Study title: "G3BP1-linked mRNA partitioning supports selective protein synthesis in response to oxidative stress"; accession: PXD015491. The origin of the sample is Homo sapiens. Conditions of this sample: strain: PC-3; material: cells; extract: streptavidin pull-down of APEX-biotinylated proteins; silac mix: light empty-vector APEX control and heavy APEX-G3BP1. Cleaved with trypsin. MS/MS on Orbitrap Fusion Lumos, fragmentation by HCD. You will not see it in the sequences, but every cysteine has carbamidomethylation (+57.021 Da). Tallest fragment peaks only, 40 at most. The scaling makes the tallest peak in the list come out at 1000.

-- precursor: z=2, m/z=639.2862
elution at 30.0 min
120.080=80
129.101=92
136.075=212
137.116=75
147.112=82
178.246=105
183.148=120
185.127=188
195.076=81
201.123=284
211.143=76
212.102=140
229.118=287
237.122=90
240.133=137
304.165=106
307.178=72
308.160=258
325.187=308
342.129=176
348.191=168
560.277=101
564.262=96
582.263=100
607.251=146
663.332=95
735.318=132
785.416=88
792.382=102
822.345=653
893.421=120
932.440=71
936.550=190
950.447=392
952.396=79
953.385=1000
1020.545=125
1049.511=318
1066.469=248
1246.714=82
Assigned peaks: 185.127 y(1), 607.251 y(4), 735.318 y(5), 822.345 y(6), 953.385 y(7), 1066.469 y(8), 582.263 y(9) 2+, 212.102 b(2), 325.187 b(3), 195.076 b(2)-NH3, 307.178 b(3)-H2O, 308.160 b(3)-NH3, 183.148 internal-PI-CO, 211.143 internal-PI, 120.080 immonium F
Likeliest peptide: NPIMSQCFDR[+10.0083], high, 99%
Mods: a heavy SILAC label on R10
Formula: C46[13C]6H82N12[15N]4O17S2
Precursor mass error: +0.8 ppm
Explained intensity: 50%
Backbone bonds with an ion: 7 of 9
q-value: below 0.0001
From protein: Unconventional myosin-Ic (MYO1C, O00159)
Protein positions: 579-588
Measured neutral mass: 1276.558 Da
Order not shown by the fragments: C7-D9